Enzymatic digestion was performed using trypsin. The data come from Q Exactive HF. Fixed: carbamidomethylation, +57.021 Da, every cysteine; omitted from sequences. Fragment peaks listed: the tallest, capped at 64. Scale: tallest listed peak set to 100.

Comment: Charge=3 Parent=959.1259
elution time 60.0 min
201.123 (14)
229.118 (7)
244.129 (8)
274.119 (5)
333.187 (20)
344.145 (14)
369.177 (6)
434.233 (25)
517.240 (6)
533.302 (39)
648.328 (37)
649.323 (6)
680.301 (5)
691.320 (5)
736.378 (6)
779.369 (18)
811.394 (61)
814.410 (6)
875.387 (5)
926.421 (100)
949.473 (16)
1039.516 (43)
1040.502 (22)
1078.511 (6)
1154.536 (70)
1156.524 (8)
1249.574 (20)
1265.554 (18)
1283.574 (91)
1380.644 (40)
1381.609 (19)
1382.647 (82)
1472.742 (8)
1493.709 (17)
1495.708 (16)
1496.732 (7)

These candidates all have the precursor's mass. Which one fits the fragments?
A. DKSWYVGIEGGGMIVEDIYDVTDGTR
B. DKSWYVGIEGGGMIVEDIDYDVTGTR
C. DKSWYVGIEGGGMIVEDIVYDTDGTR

DKSWYVGIEGGGMIVEDIDYDVTGTR, labeled B. Matched b and y ion counts: 17 for A, 20 for B and 16 for C.

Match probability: 90%
Annotation:
201.123,internal VT
229.118,internal VE
244.129,b2
274.119,internal SW
333.187,y3
344.145,internal VED
434.233,y4
517.240,b4
533.302,y5
648.328,y6
680.301,b5
779.369,b6
811.394,y7
926.421,y8
949.473,b8
1039.516,y9
1078.511,b9
1154.536,y10
1249.574,b12
1265.554,y11-H2O
1283.574,y11
1380.644,b13
1382.647,y12
1493.709,b14
1495.708,y13